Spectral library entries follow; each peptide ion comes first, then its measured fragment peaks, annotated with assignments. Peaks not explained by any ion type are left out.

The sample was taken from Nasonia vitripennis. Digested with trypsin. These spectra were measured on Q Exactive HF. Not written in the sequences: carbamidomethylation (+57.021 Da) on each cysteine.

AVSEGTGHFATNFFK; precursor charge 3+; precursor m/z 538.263
120.081	42	imm F
129.102	17	y1-H2O
130.086	12	y1-NH3
143.117	100	a2
147.112	20	y1
171.112	32	b2
189.086	11	int SE-CO
195.087	1	int GH
216.098	2	int TN
217.081	12	int SE
240.133	3	b3-H2O
258.144	5	b3
274.102	2	int SEG
294.180	15	y2
353.154	1	int GTGH
441.249	6	y3
506.255	9	y8++
534.765	3	y9++
535.263	4	y9++ 13C
555.287	1	y4
585.283	2	y10++
604.790	4	y11-H2O++
613.800	15	y11++
656.340	6	y5
669.319	3	y12-H2O++
669.813	4	y12-NH3++
678.318	4	y12++
712.829	6	y13-H2O++
721.837	33	y13++
722.338	37	y13++ 13C
727.375	12	y6
762.368	2	y14-H2O++
874.443	18	y7
1011.497	4	y8
1068.518	6	y9
1226.580	4	y11
Conf.: 0.99

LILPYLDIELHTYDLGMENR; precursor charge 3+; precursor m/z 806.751
175.118	4	y1
183.148	6	int LP-CO
199.180	88	a2
201.122	6	int LD-CO
211.144	7	int LP
215.139	1	int IE-CO
227.175	100	b2
229.118	5	int LD
233.128	25	int PY-CO
243.134	2	int IE
251.149	1	int LH
261.122	24	int PY
272.135	1	y2-NH3
289.161	10	y2
340.259	8	b3
358.160	3	int DIE
374.206	14	int LPY
392.180	3	int YLD
418.201	3	y3
471.242	5	int LDIE
487.288	3	int ILPY
489.233	24	int PYLD
549.245	3	y4
602.318	10	int PYLDI
606.263	13	y5
618.278	7	y10++
665.816	3	y11-H2O++
674.819	4	y11++
693.665	14	y17+++
719.348	33	y6
730.336	1	y12-H2O++
731.358	15	y18+++
739.340	3	y12++
786.874	1	y13-H2O++
795.879	8	y13++
834.375	13	y7
844.883	4	y14-NH3++
853.393	17	y14++
900.932	5	y15-H2O++
901.432	7	y15-H2O++ 13C
909.936	29	y15++
982.962	4	y16-NH3++
991.468	20	y16++
997.438	22	y8
1030.992	9	y17-H2O++
1039.993	65	y17++
1080.468	2	y9-H2O
1081.464	2	y9-NH3
1087.524	4	y18-H2O++
1096.536	16	y18++
1098.485	39	y9
1217.534	4	y10-H2O
1235.545	39	y10
1348.631	15	y11
1459.657	3	y12-H2O
1477.673	18	y12
1590.764	6	y13
1705.785	8	y14
Conf.: 0.99

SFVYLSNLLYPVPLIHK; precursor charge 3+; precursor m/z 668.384
147.112	11	y1
169.133	15	int PV-CO
173.128	6	int LS-CO
183.113	3	int LS-H2O
183.148	6	int PL-CO
197.128	14	int PV
199.180	17	int LL-CO
200.138	10	int NL-CO
201.123	19	int LS
202.082	8	int SN
207.113	100	a2
211.143	7	int PL
227.174	8	int LL
228.134	8	int NL
235.107	70	b2
235.144	8	int VY-CO
249.158	9	int YL-CO
251.149	7	int IH
263.138	7	int VY
266.162	10	y2-H2O
277.154	7	int YL
284.171	25	y2
294.181	3	int PVP
315.166	22	int LSN
324.226	5	int PLI
334.176	21	b3
341.217	7	int NLL
397.255	10	y3
407.264	6	int PVPL
428.253	13	int LSNL
461.284	8	int PLIH
520.346	8	int PVPLI
607.392	84	y5
610.322	6	b5
706.457	6	y6
803.515	98	y7
811.398	5	b7
906.470	6	b8-H2O
924.482	16	b8
966.575	56	y8
1079.667	23	y9
Conf.: 0.99

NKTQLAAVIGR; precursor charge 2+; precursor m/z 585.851
84.045	14	imm Q-NH3
84.081	58	imm K-NH3
86.097	80	imm L/I
87.056	8	a1
101.071	17	imm Q
175.119	42	y1
225.135	7	b2-H2O
226.118	58	b2-NH3
232.139	5	y2
242.150	6	int AAV
243.145	46	b2
344.192	19	b3
345.224	5	y3
444.293	6	y4
515.329	24	y5
528.831	18	y10++
576.845	5	prec-H2O++
577.339	21	prec-NH3++
699.451	33	y7
827.509	57	y8
910.550	13	y9-H2O
911.534	5	y9-NH3
928.556	100	y9
Conf.: 0.99